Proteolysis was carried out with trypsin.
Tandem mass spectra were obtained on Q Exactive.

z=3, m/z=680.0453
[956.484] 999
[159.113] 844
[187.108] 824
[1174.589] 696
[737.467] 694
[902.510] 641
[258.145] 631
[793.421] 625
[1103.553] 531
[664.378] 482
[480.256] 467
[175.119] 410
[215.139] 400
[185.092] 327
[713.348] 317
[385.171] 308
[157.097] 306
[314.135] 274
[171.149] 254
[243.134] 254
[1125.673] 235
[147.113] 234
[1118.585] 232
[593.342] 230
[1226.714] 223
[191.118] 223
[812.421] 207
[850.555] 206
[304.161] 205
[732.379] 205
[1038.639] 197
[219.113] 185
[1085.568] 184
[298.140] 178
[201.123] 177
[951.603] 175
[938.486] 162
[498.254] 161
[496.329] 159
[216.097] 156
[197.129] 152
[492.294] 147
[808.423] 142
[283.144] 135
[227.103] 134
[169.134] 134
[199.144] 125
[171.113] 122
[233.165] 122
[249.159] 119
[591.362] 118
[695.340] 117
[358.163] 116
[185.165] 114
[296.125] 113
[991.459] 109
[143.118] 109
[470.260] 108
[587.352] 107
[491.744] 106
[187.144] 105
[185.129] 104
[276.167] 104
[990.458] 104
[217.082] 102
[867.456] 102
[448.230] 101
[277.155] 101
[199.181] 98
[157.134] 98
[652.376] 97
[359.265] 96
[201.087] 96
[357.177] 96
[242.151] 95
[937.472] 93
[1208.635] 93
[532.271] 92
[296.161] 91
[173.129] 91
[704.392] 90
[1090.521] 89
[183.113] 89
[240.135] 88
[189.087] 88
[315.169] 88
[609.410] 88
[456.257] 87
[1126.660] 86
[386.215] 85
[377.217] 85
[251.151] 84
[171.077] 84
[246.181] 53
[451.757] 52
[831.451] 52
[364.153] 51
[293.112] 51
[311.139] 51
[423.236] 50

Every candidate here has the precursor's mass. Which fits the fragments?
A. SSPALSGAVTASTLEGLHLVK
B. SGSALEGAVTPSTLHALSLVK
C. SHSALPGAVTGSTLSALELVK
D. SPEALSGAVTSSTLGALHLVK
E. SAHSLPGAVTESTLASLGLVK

Best fit: D
Ion matches (b and y): 5 for A, 3 for B, 3 for C, 17 for D and 3 for E.

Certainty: 99%
Ion assignments:
- 737.467: y7
- 185.092: b2
- 713.348: b8
- 385.171: b4
- 157.097: a2
- 314.135: b3
- 1125.673: y11
- 147.113: y1
- 1226.714: y12
- 812.421: b9
- 850.555: y8
- 1038.639: y10
- 298.140: PEA internal
- 951.603: y9
- 498.254: b5
- 496.329: y4
- 216.097: SGA internal
- 695.340: b8-18
- 296.125: b3-18
- 470.260: a5
- 359.265: y3
- 357.177: a4
- 242.151: LGA internal
- 315.169: SGAV internal
- 609.410: y5
- 246.181: y2
Probable co-eluting peptide: SVAFYEALGFTR (2+, m/z 680.85): y1 175.119, b2 187.108, b3 258.145, y2 276.167, y3 423.236, y4 480.256, y5 593.342, y6 664.378, y7 793.421, y8 956.484, y9 1103.553, y10 1174.589